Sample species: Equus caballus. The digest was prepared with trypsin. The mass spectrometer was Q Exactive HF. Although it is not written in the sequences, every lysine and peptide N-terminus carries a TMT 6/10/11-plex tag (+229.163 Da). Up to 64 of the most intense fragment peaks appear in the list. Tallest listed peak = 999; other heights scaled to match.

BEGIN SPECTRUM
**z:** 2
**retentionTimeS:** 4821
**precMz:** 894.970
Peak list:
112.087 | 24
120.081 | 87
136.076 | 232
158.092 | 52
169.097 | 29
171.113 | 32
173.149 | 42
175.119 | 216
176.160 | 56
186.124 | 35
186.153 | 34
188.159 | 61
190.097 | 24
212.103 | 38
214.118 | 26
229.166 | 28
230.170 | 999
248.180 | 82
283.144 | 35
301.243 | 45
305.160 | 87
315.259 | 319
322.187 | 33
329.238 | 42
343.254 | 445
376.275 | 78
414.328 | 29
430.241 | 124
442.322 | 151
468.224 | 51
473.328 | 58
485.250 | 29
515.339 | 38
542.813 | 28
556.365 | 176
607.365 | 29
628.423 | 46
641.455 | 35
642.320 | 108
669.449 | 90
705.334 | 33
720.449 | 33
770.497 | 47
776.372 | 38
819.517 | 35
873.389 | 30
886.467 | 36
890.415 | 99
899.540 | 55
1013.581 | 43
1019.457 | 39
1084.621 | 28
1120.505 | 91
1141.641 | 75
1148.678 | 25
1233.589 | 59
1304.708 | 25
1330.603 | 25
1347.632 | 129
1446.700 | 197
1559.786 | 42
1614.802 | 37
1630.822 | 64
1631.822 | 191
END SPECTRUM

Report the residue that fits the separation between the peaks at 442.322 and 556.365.
The gap amounts to 114.043; the matching residue is asparagine (N) at residue mass 114.043.

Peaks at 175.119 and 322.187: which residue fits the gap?
Between the peaks lies a gap of 147.068, matching phenylalanine (F), for which the residue mass is 147.068.

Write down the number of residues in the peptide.
Number of residues: 13.

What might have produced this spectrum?
IVNLTENAGYYFR
Posterior probability: 99%

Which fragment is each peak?
ion	m/z
y_1	175.119
y_2	322.187
y_3	485.250
y_5	705.334
y_6	776.372
y_7	890.415
y_8	1019.457
y_9	1120.505
y_10	1233.589
y_11	1347.632
y_12	1446.700
b_1	343.254
b_2	442.322
b_3	556.365
b_4	669.449
b_5	770.497
b_6	899.540
b_7	1013.581
b_8	1084.621
b_9	1141.641
b_10	1304.708
y_1-17	158.092
y_2-17	305.160
y_3-17	468.224
y_7-17	873.389
y_11-17	1330.603
a_1	315.259
a_2	414.328
a_4	641.455
precursor-17^2	886.467
internal-VN-28	186.124
internal-VN	214.118
immonium R-17	112.087
immonium F	120.081
immonium Y	136.076
tag ion	230.170
Likely co-fragmented peptide: LYTLVLTDPDAPSR (2+), giving y_4 430.241, b_3 607.365, y_6 642.320, b_4 720.449, b_5 819.517, b_8 1148.678